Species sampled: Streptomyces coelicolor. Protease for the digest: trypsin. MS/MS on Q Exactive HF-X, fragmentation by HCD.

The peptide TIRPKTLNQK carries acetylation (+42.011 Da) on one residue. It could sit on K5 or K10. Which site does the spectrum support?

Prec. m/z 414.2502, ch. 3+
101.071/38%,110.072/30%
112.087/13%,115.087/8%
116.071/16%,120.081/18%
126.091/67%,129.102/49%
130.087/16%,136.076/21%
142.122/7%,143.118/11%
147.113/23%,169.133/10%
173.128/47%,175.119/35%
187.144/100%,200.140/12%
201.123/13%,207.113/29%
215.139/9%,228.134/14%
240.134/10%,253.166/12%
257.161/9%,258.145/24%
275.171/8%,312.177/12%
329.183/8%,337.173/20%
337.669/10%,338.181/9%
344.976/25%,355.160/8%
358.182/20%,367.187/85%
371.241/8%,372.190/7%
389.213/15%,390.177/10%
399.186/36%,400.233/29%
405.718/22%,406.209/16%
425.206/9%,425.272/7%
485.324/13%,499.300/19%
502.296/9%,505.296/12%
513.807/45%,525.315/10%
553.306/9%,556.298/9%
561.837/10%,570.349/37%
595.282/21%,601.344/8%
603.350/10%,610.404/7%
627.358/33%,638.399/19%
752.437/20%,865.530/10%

It is on K5, making the peptide TIRPK[Acetyl]TLNQK. y1 at 147.113, y3 at 389.213 and b5 at 638.399 can be matched with the modification on K5, but not with it on K10.

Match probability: 99%
Fragment annotation:
y1: 147.113
y2: 275.171
y3: 389.213
y4: 502.296
y5: 603.350
y8²⁺: 513.807
y9²⁺: 570.349
b2: 215.139
b3: 371.241
b5: 638.399
y1-H2O: 129.102
y1-NH3: 130.087
y2-H2O: 257.161
y2-NH3: 258.145
y3-NH3: 372.190
y8-NH3²⁺: 505.296
y9-NH3²⁺: 561.837
a2: 187.144
a5: 610.404
int. TLN: 329.183
int. RPK[Acetyl]T: 525.315
Imm-Q: 101.071
Imm-R-NH3: 112.087
Imm-K(ac)-NH3: 126.091
Imm-K(ac): 143.118